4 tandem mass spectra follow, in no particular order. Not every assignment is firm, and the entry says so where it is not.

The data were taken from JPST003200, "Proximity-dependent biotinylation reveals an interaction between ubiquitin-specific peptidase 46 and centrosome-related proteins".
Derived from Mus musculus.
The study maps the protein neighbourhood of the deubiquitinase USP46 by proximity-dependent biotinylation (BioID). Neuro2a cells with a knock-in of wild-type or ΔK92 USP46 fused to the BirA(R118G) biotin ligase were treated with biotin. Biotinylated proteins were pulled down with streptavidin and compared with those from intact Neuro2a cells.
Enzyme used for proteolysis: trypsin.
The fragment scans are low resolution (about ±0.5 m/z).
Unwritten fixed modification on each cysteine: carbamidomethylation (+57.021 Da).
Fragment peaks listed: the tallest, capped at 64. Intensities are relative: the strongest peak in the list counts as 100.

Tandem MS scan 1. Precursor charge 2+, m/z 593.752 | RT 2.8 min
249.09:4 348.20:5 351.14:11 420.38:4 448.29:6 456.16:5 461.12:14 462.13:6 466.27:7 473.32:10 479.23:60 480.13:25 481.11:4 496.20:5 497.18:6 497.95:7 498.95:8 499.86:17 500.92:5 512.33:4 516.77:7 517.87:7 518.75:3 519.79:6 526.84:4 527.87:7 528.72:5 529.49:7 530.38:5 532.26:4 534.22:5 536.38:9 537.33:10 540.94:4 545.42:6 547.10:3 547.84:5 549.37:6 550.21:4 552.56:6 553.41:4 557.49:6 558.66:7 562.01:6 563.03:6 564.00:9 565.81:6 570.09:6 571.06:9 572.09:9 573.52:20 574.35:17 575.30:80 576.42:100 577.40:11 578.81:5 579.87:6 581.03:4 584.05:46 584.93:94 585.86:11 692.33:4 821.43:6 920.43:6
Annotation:
y4 448.29
y6 692.33
y7 821.43
y8 920.43
y8(2+) 461.12
b2-18 249.09
b3-18 348.20
precursor-18(2+) 584.93
Ranked matches:
1) EHVEDEGESR, 80%

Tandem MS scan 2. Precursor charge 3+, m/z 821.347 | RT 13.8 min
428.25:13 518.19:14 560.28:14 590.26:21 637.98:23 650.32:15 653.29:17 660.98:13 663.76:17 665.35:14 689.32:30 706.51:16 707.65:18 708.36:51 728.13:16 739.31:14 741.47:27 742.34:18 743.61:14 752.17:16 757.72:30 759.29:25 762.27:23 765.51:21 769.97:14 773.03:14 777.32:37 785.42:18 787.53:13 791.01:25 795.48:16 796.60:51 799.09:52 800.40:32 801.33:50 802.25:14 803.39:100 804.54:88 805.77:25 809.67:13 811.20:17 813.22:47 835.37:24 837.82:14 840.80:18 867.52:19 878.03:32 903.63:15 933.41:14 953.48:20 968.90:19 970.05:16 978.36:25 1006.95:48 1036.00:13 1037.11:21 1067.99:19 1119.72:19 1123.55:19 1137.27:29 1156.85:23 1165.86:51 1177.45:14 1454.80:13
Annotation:
y9 708.36
y10 795.48
y12 953.48
b10 933.41
b16(2+) 653.29
b19(2+) 799.09
b21(2+) 878.03
b23(2+) 978.36
b27(2+) 1137.27
b28(2+) 1165.86
b8-18 665.35
b23-18(2+) 968.90
Ranked matches:
1) GGGGSFGYSYGGGSGGGFSASSLGGGFGGG, 60%

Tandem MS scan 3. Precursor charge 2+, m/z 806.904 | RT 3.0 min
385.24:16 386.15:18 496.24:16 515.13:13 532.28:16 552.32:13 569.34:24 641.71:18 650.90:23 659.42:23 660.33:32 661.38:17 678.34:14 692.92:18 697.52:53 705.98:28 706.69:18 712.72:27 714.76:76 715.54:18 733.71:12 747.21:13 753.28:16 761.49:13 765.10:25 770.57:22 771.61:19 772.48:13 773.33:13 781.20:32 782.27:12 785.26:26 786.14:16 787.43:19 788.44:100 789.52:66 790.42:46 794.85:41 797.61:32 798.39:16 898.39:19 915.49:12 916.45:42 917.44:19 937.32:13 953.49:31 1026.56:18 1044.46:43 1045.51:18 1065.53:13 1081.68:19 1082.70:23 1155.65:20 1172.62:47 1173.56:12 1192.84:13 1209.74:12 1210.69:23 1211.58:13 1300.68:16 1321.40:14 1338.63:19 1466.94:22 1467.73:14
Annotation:
y4 532.28
y5 660.33
y6 788.44
y7 916.45
y8 1044.46
y9 1172.62
y10 1300.68
y10(2+) 650.90
y11(2+) 714.76
b5 569.34
b6 697.52
b8 953.49
b9 1081.68
b10 1210.69
b11 1338.63
y3-18 385.24
b5-17 552.32
precursor-18(2+) 797.61
y5+i 661.38
y6+i 789.52
y7+i 917.44
y8+i 1045.51
y9+i 1173.56
b10+i 1211.58
Ranked matches:
1) ALQQQQQQQQ[Deamidated]QQK, 45%
2) ALQQQQQQQQQ[Deamidated]QK, 30%
3) ALQQQQQQQ[Deamidated]QQQK, 10%
4) ALQQQQQQQQQQ[Deamidated]K, 5%
The peaks do not settle the modification site.

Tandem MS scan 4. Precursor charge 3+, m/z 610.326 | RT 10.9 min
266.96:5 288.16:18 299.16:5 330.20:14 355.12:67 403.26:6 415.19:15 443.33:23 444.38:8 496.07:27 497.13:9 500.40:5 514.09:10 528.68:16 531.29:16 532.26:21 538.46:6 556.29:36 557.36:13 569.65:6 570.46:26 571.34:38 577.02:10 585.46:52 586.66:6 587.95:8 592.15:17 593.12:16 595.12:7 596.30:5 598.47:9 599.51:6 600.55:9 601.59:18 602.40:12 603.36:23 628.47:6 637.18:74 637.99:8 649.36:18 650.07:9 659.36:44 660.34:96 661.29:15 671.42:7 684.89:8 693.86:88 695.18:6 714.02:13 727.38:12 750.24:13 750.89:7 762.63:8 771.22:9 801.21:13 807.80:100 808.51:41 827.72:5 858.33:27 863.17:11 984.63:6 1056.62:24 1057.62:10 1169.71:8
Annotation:
y2 288.16
y3 403.26
y4 532.26
y5 603.36
y6 660.34
y12(2+) 637.18
y13(2+) 693.86
y14(2+) 750.24
y15(2+) 807.80
y16(2+) 858.33
b3 330.20
b4 443.33
b5 556.29
b9(2+) 500.40
b10 1056.62
b10(2+) 528.68
b11 1169.71
b11(2+) 585.46
b13(2+) 649.36
b14(2+) 714.02
b15(2+) 771.22
y12-18(2+) 628.47
y13-18(2+) 684.89
b5-18 538.46
b15-18(2+) 762.63
b4+i 444.38
b5+i 557.36
y6+i 661.29
b10+i 1057.62
Ranked matches:
1) ITDIIGKEEGLGAEN[Deamidated]LR, 99%
Modified residues: deamidation on N15
Elemental formula: C78H133N21O29